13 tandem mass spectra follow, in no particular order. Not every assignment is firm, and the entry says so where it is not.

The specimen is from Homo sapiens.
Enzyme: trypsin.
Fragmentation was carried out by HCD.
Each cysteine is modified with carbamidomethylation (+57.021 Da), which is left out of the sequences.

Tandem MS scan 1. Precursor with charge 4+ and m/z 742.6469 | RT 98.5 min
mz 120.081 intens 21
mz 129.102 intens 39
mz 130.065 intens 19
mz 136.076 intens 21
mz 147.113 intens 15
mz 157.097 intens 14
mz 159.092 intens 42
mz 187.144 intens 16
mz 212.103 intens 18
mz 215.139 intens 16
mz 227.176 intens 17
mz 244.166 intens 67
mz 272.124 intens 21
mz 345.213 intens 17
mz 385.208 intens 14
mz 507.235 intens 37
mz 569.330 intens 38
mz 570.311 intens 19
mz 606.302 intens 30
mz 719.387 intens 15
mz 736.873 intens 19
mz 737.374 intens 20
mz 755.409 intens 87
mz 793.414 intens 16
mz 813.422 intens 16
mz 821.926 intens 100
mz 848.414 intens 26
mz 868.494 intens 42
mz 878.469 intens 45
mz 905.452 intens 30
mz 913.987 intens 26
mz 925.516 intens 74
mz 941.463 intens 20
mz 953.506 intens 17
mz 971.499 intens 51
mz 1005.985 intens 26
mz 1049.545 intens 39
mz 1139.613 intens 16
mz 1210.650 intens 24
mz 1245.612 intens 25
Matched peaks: y1+ +K at 147.113; y2+ +P at 244.166; y3+ +T at 345.213; y8+ at 953.506; y10+ +YE at 1245.612; y12++ +NI at 736.873; y13++ +L at 793.414; y14++ +G at 821.926; y15++ +L at 878.469; y16++ +A at 913.987; y17++ +D at 971.499; y19++ +GV at 1049.545; y1-H2O+ at 129.102; int. GV at 157.097; int. LT-CO at 187.144; int. LT at 215.139; int. GVD at 272.124; int. LGVD at 385.208; imm. Y at 136.076; imm. W at 159.092; y12++ 13C at 737.374
Call: (+42.01)-KGTELWLGVDALGLNIYEHDDKLTPK
Assignment confidence: 85%
Alternatives: something else [15%]
Formula: C135H211N33O42

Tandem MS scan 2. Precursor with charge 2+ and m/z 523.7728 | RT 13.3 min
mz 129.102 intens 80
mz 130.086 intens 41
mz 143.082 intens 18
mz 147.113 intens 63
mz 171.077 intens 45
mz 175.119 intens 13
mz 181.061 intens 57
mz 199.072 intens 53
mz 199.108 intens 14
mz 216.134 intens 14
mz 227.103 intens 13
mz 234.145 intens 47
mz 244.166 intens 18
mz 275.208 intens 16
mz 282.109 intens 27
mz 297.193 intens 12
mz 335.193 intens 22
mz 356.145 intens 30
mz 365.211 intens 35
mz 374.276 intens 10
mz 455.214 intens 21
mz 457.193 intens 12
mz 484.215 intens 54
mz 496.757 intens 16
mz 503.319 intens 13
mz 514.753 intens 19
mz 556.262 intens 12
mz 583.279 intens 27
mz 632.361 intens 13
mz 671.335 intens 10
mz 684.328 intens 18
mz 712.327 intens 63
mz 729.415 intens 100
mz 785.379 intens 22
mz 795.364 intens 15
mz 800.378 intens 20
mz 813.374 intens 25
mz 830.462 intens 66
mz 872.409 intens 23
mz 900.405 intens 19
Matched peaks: y1+ +K at 147.113; y2+ +K at 275.208; y3+ +V at 374.276; y4+ +E at 503.319; y5+ +E at 632.361; y6+ +P at 729.415; y6++ at 365.211; y7+ +T at 830.462; y1-H2O+ at 129.102; y1-NH3+ at 130.086; b2-H2O+ at 199.072; int. PEE at 356.145; int. PEEV at 455.214; int. TPEE at 457.193
Call: (+42.01)-SSTPEEVKK
Assignment confidence: 99%
Formula: C44H75N11O18

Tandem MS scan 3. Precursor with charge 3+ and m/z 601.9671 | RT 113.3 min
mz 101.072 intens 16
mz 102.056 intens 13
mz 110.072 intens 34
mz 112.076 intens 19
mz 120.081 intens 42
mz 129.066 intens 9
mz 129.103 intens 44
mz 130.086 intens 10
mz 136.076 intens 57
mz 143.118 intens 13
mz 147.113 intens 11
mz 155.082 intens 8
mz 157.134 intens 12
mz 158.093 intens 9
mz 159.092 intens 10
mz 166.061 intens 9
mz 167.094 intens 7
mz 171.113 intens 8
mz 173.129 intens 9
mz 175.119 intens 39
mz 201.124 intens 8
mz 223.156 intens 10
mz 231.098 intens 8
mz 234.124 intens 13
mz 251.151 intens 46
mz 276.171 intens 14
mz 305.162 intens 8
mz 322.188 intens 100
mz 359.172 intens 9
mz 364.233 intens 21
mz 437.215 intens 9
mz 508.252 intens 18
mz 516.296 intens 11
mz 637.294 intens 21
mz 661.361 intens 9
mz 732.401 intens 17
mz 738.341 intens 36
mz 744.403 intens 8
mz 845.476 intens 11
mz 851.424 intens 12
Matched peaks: y1+ +R at 175.119; y2+ +F at 322.188; y3+ +D at 437.215; y4+ +A at 508.252; y5+ +E at 637.294; y6+ +T at 738.341; y7+ +L at 851.424; b2+ +LH at 251.151; b3+ +L at 364.233; y1-NH3+ at 158.093; y2-NH3+ at 305.162; a2+ at 223.156; int. LG-CO at 143.118; int. LG at 171.113; int. SL-CO at 173.129; int. SL at 201.124; int. TE at 231.098; imm. Q at 101.072; imm. E at 102.056; imm. H at 110.072; imm. F at 120.081
Call: LHLGTTQN(+0.98)SLTEADFR
Assignment confidence: 50%
Alternatives: LHLGTTQ(+0.98)NSLTEADFR [45%]
The site of the modification is ambiguous.

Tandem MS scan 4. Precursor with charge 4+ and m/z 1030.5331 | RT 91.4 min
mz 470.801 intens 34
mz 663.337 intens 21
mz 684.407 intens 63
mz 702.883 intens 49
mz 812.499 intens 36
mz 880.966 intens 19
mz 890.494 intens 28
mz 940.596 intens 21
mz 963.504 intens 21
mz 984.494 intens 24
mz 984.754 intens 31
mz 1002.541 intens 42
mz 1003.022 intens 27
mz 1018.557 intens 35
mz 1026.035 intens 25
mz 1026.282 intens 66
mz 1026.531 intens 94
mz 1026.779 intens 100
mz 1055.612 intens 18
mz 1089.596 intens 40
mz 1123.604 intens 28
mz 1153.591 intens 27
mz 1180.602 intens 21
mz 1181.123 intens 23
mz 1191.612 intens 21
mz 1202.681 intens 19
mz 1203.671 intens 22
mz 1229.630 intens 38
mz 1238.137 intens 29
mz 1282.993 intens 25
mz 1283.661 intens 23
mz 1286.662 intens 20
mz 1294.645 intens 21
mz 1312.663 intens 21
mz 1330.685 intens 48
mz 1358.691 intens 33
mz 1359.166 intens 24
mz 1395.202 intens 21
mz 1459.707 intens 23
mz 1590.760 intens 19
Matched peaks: y7+ at 684.407; y8+ +K at 812.499; y9+ +K at 940.596; y9++ at 470.801; y10+ +D at 1055.612; y12++ +WY at 702.883; y15++ +IQD at 880.966; y20++ at 1180.602; y22++ +NN at 1294.645; b6+ at 663.337; b8+ +KV at 890.494; b9+ +Q at 1018.557; b10+ +A at 1089.596; b11+ +L at 1202.681; parent-H2O++++ at 1026.035; parent-NH3++++ at 1026.282; parent-NH3++++ 13C at 1026.531; parent-NH3++++ 13C2 at 1026.779
Call: LASYLDKVQALEEANNDLENKIQDWYDKKGPAAIQK
Assignment confidence: 90%
Formula: C183H288N48O60

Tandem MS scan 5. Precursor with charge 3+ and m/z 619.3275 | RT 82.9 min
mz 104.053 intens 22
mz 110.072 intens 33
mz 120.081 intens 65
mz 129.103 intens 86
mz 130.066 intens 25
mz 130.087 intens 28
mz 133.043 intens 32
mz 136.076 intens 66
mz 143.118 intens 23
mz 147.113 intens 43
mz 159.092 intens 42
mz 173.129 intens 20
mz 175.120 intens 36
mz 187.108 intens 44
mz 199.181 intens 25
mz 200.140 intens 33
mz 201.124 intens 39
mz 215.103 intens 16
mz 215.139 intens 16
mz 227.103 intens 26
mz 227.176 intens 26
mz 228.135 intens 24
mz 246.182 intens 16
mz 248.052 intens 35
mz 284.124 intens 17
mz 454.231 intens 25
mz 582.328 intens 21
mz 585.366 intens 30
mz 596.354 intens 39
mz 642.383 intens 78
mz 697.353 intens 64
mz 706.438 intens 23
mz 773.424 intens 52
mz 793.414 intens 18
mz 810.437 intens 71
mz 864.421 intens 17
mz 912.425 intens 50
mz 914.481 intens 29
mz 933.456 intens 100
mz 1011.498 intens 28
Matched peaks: y1+ +K at 147.113; y2+ +V at 246.182; y5+ +PEL at 585.366; y6+ +G at 642.383; y7+ +M at 773.424; y8+ +C at 933.456; b6+ at 697.353; b7+ +L at 810.437; y1-H2O+ at 129.103; y1-NH3+ at 130.087; b7-NH3+ at 793.414; a2+ at 201.124; int. GPE at 284.124; int. PENL at 454.231; imm. M at 104.053; imm. C(cam) at 133.043
Call: DLKPENLLCMGPELVK
Assignment confidence: 99%
Formula: C81H138N20O25S2

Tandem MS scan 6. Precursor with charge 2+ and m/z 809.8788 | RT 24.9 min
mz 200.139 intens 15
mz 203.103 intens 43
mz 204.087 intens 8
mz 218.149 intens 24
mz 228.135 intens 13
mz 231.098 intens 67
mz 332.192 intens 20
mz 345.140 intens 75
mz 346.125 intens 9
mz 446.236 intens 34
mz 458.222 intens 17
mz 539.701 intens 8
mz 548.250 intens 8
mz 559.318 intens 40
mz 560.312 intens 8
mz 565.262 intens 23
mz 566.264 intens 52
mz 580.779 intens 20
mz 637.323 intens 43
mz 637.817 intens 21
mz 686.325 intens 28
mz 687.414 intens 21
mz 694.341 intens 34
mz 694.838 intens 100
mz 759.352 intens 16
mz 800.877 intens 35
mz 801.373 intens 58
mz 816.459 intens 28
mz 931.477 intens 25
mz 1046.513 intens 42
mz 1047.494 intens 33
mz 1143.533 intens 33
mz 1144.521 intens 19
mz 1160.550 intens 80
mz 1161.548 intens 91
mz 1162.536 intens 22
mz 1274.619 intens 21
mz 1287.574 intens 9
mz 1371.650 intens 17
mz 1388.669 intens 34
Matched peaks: y2+ +AK at 218.149; y3+ +N at 332.192; y4+ +N at 446.236; y5+ +L at 559.318; y6+ +K at 687.414; y7+ +E at 816.459; y8+ +D at 931.477; y9+ +D at 1046.513; y10+ +N(+0.98) at 1161.548; y11+ +L at 1274.619; y11++ at 637.817; y12+ +N at 1388.669; y12++ at 694.838; y13++ +E at 759.352; b2+ +TE at 231.098; b3+ +N at 345.140; b4+ +L at 458.222; b11+ at 1287.574; y2-H2O+ at 200.139; y10-H2O+ at 1143.533; y10-NH3+ at 1144.521; y12-NH3+ at 1371.650; y12-NH3++ at 686.325; a2+ at 203.103; parent-H2O++ at 800.877; parent-NH3++ at 801.373; int. NL at 228.135
Call: TENLN(+0.98)DDEKLNNAK
Assignment confidence: 98%
Formula: C65H107N19O29

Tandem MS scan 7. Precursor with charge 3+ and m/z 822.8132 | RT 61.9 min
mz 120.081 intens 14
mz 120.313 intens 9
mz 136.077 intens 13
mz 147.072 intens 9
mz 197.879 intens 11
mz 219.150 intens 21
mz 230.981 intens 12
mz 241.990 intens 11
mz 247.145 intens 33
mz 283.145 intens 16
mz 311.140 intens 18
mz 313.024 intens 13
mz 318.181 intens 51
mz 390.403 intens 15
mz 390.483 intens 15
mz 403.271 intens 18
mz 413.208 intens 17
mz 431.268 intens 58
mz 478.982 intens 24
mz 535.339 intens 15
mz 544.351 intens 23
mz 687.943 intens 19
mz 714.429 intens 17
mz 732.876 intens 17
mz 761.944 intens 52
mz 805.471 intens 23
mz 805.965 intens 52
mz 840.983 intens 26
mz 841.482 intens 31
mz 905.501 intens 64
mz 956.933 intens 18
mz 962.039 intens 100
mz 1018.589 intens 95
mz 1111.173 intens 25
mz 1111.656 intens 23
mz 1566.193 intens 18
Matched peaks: y15++ at 761.944; y16++ +S at 805.471; y17++ +A at 840.983; y18++ +E at 905.501; y19++ +I at 962.039; y20++ +I at 1018.589; b2+ +FV at 247.145; b3+ +A at 318.181; b4+ +I at 431.268; b5+ +I at 544.351; a2+ at 219.150; a4+ at 403.271; imm. F at 120.081; y17++ 13C at 841.482
Call: FVAIIIEASGGGAFLVLPLHKTGR
Assignment confidence: 90%
Formula: C116H188N30O29

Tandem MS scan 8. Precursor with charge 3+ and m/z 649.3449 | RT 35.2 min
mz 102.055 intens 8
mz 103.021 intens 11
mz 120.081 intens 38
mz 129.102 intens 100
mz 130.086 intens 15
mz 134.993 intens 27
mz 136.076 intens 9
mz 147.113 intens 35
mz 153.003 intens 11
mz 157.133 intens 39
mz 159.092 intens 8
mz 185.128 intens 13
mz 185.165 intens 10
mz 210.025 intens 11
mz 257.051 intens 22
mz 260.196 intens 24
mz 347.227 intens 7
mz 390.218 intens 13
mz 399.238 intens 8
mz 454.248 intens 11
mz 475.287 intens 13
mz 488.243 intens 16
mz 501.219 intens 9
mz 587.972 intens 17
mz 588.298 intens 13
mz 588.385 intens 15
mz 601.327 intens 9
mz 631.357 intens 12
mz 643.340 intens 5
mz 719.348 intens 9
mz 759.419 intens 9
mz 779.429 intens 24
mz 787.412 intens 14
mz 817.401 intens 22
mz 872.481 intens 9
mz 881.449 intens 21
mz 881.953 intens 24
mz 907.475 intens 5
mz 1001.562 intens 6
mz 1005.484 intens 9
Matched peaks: y1+ +K at 147.113; y2+ +L at 260.196; y6+ at 759.419; y13++ at 817.401; y14++ +K at 881.449; y14+++ at 587.972; b2+ +AL at 185.128; y1-H2O+ at 129.102; y1-NH3+ at 130.086; a2+ at 157.133; parent-H2O+++ at 643.340; imm. E at 102.055; y14++ 13C at 881.953
Call: ALKDEEKMELQEIQ(+0.98)LK
Assignment confidence: 80%
Alternatives: ALKDEEKMELQ(+0.98)EIQLK [10%]
The site of the modification is ambiguous.

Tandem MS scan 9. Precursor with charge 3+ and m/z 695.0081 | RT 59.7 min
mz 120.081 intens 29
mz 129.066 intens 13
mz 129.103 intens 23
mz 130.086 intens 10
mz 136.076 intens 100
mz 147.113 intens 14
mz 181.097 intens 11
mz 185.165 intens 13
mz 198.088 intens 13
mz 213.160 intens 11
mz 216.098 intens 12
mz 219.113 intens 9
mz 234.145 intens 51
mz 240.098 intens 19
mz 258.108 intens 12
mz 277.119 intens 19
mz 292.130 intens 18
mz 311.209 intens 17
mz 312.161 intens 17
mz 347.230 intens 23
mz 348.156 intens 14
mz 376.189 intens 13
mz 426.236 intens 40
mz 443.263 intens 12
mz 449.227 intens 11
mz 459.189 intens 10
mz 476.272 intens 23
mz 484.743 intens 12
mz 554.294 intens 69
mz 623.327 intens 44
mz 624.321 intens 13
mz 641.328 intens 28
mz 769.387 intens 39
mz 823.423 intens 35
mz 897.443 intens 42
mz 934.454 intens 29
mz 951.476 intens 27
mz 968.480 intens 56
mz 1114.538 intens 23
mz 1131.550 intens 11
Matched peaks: y1+ +K at 147.113; y2+ +S at 234.145; y3+ +I at 347.230; y4+ +E at 476.272; y7+ +EAF at 823.423; y8+ +Q at 951.476; y9+ +Y at 1114.538; y1-H2O+ at 129.103; y1-NH3+ at 130.086; y8-NH3+ at 934.454; int. EAF at 348.156; imm. F at 120.081; imm. Y at 136.076
Call: (+42.01)-GIVDQSQQAYQEAFEISK
Assignment confidence: 90%
Formula: C91H139N23O33

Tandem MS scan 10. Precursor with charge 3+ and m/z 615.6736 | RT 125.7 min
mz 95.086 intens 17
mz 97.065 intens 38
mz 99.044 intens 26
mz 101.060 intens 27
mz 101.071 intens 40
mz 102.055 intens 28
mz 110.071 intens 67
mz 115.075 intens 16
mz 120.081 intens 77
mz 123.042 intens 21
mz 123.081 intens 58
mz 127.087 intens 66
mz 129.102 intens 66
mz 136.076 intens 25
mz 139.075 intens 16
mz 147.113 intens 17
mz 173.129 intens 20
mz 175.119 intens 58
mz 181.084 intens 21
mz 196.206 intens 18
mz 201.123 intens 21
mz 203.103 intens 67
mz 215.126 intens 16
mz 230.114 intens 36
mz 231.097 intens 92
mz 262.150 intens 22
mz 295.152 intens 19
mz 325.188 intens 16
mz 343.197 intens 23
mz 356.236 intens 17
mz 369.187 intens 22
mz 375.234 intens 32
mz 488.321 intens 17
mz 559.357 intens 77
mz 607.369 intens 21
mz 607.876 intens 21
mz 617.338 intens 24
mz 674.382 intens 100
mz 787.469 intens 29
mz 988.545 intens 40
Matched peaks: y1+ +R at 175.119; y2+ +S at 262.150; y3+ +L at 375.234; y4+ +L at 488.321; y5+ +A at 559.357; y6+ +D at 674.382; y7+ +I at 787.469; y9+ +SN at 988.545; int. LTQ-H2O at 325.188; int. LTQ at 343.197; imm. Q at 101.071; imm. E at 102.055
Call: (+43.01)-TELTQIKSNIDALLSR
Assignment confidence: 80%
Alternatives: TELTQIK(+43.01)SNIDALLSR [20%]
The site of the modification is ambiguous.

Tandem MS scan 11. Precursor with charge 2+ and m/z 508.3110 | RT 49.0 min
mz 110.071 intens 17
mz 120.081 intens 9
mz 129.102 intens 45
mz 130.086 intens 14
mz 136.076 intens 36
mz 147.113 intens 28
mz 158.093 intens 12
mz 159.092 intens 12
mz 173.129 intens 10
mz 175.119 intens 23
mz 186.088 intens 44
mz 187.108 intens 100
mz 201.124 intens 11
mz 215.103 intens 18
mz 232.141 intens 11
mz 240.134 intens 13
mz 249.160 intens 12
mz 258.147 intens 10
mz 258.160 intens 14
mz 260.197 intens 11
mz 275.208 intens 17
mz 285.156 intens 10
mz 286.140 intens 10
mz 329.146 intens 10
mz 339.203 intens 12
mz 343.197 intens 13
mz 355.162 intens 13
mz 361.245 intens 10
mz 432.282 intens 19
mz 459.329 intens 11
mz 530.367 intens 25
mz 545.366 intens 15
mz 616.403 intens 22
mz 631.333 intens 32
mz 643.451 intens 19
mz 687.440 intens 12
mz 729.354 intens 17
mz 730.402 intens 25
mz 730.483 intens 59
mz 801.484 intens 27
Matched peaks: y1+ +K at 147.113; y2+ +K at 275.208; y4+ +AL at 459.329; y5+ +A at 530.367; y6+ +L at 643.451; y7+ +S at 730.483; b3+ +(+42.01)-SGV at 286.140; y1-H2O+ at 129.102; y1-NH3+ at 130.086; b4-H2O+ at 355.162; a3+ at 258.147; int. SLAA at 343.197
Call: (+42.01)-SGVSLAALKK
Assignment confidence: 99%
Formula: C45H82N12O14

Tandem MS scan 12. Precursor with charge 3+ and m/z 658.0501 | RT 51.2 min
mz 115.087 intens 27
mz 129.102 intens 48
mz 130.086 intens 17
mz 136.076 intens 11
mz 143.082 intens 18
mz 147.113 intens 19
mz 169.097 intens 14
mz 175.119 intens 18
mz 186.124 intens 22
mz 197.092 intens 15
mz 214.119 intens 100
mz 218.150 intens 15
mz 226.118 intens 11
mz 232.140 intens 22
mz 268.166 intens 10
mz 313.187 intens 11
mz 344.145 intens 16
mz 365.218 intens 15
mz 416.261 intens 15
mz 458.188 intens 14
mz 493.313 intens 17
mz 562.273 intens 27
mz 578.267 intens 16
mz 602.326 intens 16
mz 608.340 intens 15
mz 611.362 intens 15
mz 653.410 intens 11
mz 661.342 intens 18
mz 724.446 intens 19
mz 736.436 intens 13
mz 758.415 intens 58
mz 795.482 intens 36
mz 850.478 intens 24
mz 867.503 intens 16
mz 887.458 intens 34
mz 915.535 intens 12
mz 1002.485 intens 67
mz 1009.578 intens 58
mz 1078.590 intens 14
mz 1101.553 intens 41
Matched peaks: y1+ +K at 147.113; y2+ +A at 218.150; y3+ +F at 365.218; y4+ +K at 493.313; y5+ +D at 608.340; y6+ +K at 736.436; y7+ +N at 850.478; y9+ +DI at 1078.590; y17++ at 915.535; b2+ +AA at 143.082; b7+ at 611.362; b8+ +I at 724.446; b9+ +A at 795.482; b11+ +VD at 1009.578; y1-H2O+ at 129.102; y1-NH3+ at 130.086; a2+ at 115.087
Call: AAGAARIIAVDINKDKFAK
Assignment confidence: 99%
Formula: C88H150N26O25

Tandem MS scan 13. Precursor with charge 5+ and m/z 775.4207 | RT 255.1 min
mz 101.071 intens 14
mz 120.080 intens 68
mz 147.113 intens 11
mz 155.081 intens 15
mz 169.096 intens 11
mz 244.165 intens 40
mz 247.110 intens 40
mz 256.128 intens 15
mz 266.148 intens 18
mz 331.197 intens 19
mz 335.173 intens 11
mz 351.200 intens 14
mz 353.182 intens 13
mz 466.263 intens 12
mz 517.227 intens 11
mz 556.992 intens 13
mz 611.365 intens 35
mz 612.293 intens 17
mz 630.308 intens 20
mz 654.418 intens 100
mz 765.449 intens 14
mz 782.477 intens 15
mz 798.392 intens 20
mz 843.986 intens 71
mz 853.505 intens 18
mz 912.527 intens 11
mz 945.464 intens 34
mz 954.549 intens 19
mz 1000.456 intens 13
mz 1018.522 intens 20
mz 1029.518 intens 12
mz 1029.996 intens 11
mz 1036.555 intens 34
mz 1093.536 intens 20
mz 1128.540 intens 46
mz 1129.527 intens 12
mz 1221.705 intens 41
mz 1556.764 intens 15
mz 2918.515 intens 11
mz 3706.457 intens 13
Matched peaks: y1+ +K at 147.113; y2+ +P at 244.165; y3+ +S at 331.197; y6+ +PLL at 654.418; y7+ +Q at 782.477; y8+ +A at 853.505; y9+ +T at 954.549; y12+ +PGL at 1221.705; y12++ at 611.365; y17++ at 843.986; b3+ +SPA at 256.128; b6+ +SSS at 517.227; b7+ +L at 630.308; b9+ +PA at 798.392; b10+ +F at 945.464; b21++ at 1029.518; b22++ +Q at 1093.536; b30+ at 2918.515; y7-NH3+ at 765.449; b7-H2O+ at 612.293; int. PG at 155.081; int. PA at 169.096; int. PPA at 266.148; int. PPAS at 353.182; int. PPASL at 466.263; imm. Q at 101.071; imm. F at 120.080
Call: SPASSSLPAFLPTTHSPPGPQQPPASLPGLTAQPLLSPK as its M+1 isotope
Assignment confidence: 90%
Formula: C176H279N45O53